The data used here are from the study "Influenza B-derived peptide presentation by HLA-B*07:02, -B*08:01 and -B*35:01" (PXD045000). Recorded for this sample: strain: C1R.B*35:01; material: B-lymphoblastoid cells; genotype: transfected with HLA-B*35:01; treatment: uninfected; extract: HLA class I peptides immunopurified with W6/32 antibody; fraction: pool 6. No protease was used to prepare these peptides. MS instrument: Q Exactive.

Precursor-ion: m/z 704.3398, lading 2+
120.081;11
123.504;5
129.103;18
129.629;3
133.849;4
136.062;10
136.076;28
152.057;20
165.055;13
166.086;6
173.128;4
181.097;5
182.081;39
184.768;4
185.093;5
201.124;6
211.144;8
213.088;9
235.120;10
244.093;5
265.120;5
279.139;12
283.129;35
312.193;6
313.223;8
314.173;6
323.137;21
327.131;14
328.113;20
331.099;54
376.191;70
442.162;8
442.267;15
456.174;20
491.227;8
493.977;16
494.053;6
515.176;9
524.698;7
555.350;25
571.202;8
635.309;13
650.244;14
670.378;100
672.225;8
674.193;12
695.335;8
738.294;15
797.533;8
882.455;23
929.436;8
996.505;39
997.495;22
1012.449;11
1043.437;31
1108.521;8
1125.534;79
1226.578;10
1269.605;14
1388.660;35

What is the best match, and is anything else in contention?
KALELDPDNETY [0.99]

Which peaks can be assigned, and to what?
136.076 (immonium Y), 182.081 (y1), 185.093 (internal DP-CO), 213.088 (internal DP), 244.093 (internal NE), 265.120 (y2-H2O), 283.129 (y2), 313.223 (b3), 314.173 (internal ALE), 327.131 (internal PDN), 328.113 (internal DPD), 442.267 (b4), 456.174 (internal PDNE), 555.350 (b5), 670.378 (b6), 695.335 (precursor-H2O 2+), 738.294 (y6), 882.455 (b8), 996.505 (b9), 1108.521 (b10-NH3), 1125.534 (b10), 1226.578 (b11)

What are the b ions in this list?
b3, b4, b5, b6, b8, b9, b10 and b11.

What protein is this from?
Small glutamine-rich tetratricopeptide repeat-containing protein alpha (SGTA, O43765), residues 184 to 195.